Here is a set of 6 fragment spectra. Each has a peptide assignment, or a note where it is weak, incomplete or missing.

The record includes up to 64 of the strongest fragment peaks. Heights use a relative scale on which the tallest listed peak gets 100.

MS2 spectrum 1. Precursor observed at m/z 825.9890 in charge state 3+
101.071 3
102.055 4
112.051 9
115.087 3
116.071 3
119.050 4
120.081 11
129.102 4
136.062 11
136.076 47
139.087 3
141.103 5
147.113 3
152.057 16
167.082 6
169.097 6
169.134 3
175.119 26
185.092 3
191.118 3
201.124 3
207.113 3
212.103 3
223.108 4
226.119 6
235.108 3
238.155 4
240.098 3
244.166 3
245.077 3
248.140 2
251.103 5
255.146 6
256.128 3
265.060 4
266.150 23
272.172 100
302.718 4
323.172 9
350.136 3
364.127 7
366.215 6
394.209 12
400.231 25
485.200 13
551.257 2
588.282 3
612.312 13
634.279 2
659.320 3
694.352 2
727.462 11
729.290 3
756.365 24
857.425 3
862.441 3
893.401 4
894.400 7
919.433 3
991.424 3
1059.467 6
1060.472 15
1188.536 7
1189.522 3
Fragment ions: 102.055 (imm E); 120.081 (imm F); 136.076 (imm Y); 141.103 (internal PA-CO); 169.097 (internal PA); 175.119 (y1); 207.113 (internal SF-CO); 223.108 (a2); 235.108 (internal SF); 245.077 (internal DE); 251.103 (b2); 255.146 (y2-NH3); 256.128 (internal PAS); 272.172 (y2); 350.136 (internal SFD); 485.200 (internal PASND); 588.282 (y5); 659.320 (y6); 756.365 (y7); 919.433 (y8)
Candidates, best first:
1. YSFDSTASTS[+79.9663]ADDEYPASNDPR (25%)
2. YSFDSTAS[+79.9663]TSADDEYPASNDPR (20%)
3. YSFDS[+79.9663]TASTSADDEYPASNDPR (20%)
4. YSFDST[+79.9663]ASTSADDEYPASNDPR (10%)
5. other (25%)
Too few site-determining ions to place the modification firmly.

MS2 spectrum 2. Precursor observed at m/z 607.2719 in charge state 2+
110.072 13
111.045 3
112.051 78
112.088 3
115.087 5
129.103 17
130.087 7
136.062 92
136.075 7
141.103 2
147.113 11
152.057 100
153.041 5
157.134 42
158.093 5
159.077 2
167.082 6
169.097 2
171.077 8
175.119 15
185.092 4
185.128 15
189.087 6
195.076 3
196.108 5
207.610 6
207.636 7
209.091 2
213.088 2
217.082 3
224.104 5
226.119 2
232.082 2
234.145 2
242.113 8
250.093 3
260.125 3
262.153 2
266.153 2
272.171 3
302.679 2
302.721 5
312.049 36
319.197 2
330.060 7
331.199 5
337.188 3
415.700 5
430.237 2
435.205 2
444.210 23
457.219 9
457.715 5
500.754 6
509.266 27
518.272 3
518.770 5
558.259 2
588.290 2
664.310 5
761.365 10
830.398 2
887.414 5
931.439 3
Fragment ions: 129.103 (y1-H2O); 130.087 (y1-NH3); 147.113 (y1); 157.134 (a2); 185.128 (b2); 319.197 (y3); 415.700 (y8-H3PO4^2); 664.310 (y6); 761.365 (y7); 931.439 (y9-H3PO4)
Candidates, best first:
1. AITS[+79.9663]PSEETAK (90%)
2. AIT[+79.9663]SPSEETAK (5%)
Too few site-determining ions to place the modification firmly.

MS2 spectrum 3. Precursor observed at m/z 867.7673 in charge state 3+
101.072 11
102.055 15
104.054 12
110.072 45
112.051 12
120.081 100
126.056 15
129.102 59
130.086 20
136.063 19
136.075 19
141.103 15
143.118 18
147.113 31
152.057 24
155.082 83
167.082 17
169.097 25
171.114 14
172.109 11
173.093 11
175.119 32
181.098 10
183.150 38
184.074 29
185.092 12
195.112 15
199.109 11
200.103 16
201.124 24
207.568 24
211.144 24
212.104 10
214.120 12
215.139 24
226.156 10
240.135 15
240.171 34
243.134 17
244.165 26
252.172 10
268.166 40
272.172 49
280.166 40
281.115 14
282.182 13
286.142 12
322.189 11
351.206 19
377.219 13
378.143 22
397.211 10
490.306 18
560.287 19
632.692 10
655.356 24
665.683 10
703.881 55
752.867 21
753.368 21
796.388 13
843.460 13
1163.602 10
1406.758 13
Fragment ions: 102.055 (imm E); 110.072 (imm H); 129.102 (y1-H2O); 130.086 (y1-NH3); 147.113 (y1); 215.139 (a2); 226.156 (y2-H2O); 243.134 (b2); 244.165 (y2); 268.166 (internal PGI); 378.143 (internal PIS[+79.9663]); 397.211 (b4); 655.356 (y13-H3PO4^2); 703.881 (y14-H3PO4^2); 752.867 (y14^2); 753.368 (y7); 1406.758 (y14-H3PO4)
Candidates, best first:
1. LEPGIPIS[+79.9663]PLPPPVHSHASALS[+79.9663]PK (45%)
2. LEPGIPIS[+79.9663]PLPPPVHS[+79.9663]HASALSPK (25%)
3. LEPGIPIS[+79.9663]PLPPPVHSHAS[+79.9663]ALSPK (20%)
Too few site-determining ions to place the modification firmly.

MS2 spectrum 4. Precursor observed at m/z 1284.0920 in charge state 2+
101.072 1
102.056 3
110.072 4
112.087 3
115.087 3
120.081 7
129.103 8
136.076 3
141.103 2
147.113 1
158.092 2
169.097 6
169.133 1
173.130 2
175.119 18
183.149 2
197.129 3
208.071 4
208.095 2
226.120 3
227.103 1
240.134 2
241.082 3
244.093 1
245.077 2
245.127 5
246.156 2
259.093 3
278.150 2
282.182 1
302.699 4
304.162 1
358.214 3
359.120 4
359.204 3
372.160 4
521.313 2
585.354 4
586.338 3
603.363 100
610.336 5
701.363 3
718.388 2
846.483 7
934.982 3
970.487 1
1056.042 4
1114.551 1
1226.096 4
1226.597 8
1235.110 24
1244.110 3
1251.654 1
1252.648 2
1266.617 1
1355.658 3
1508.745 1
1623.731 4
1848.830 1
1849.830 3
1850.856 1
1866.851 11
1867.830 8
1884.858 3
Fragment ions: 102.056 (imm E); 112.087 (imm R-NH3); 120.081 (imm F); 141.103 (internal PA-CO); 158.092 (y1-NH3); 169.097 (internal PA); 175.119 (y1); 226.120 (internal GPA); 244.093 (b2); 245.077 (internal ED); 245.127 (internal PF); 246.156 (y2); 358.214 (internal PFL); 359.120 (b3); 586.338 (y5-NH3); 603.363 (y5); 701.363 (y6-NH3); 718.388 (y6); 846.483 (y7); 934.982 (y18-H3PO4^2); 1056.042 (y20-H3PO4^2); 1235.110 (precursor-H3PO4^2); 1623.731 (b16-H3PO4); 1866.851 (b18-H3PO4)
Candidates, best first:
1. NEDIELGPAEGRGS[+79.9663]TDKDPFLAR (55%)
2. NEDIELGPAEGRGST[+79.9663]DKDPFLAR (35%)
Too few site-determining ions to place the modification firmly.

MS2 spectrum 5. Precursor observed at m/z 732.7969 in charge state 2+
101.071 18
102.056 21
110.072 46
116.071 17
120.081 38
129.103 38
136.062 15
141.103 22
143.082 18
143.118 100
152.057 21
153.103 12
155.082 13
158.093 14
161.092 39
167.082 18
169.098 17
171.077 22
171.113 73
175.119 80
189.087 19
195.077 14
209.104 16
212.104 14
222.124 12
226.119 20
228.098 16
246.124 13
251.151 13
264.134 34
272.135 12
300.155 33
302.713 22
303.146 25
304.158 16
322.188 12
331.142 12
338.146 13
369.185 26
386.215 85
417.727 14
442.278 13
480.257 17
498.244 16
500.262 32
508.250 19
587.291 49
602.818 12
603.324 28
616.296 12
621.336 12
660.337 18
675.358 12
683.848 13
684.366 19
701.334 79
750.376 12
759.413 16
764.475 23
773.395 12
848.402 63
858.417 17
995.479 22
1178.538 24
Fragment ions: 120.081 (imm F); 158.093 (y1-NH3); 161.092 (a2); 171.077 (b2-H2O); 175.119 (y1); 189.087 (b2); 228.098 (b3-H2O); 272.135 (y2-NH3); 369.185 (y3-NH3); 386.215 (y3); 498.244 (y8^2); 500.262 (y4); 587.291 (y5); 701.334 (y6); 848.402 (y7); 995.479 (y8); 1178.538 (y11-H3PO4)
Candidates, best first:
1. TSGGS[+79.9663]FFNSNPNR (95%)

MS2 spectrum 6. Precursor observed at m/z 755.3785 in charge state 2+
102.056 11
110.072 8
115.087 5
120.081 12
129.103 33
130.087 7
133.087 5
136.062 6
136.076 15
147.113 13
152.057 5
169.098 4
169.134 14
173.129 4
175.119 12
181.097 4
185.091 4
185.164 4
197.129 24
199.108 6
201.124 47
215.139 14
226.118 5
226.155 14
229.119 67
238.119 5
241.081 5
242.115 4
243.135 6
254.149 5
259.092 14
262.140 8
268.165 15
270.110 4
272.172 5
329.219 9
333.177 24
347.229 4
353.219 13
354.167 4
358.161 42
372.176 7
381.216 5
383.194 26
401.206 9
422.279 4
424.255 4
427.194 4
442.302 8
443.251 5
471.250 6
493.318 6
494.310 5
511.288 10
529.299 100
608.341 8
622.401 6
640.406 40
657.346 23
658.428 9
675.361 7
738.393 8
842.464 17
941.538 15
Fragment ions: 102.056 (imm E); 129.103 (y1-H2O); 130.087 (y1-NH3); 147.113 (y1); 201.124 (a2); 229.119 (b2); 329.219 (y3-H3PO4); 354.167 (internal EEI-H2O); 358.161 (b3); 372.176 (internal EEI); 427.194 (y3); 442.302 (y4-H3PO4); 443.251 (a4); 471.250 (b4); 640.406 (y6-H3PO4); 657.346 (b6); 842.464 (y8-H3PO4); 941.538 (y9-H3PO4)
Candidates, best first:
1. VEEIVSDPTLS[+79.9663]LK (75%)
2. VEEIVSDPT[+79.9663]LSLK (20%)
Too few site-determining ions to place the modification firmly.

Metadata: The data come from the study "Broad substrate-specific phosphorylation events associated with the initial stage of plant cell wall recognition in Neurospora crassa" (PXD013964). The material is from Neurospora crassa. Protein digestion was performed with trypsin. The instrument used was Q Exactive.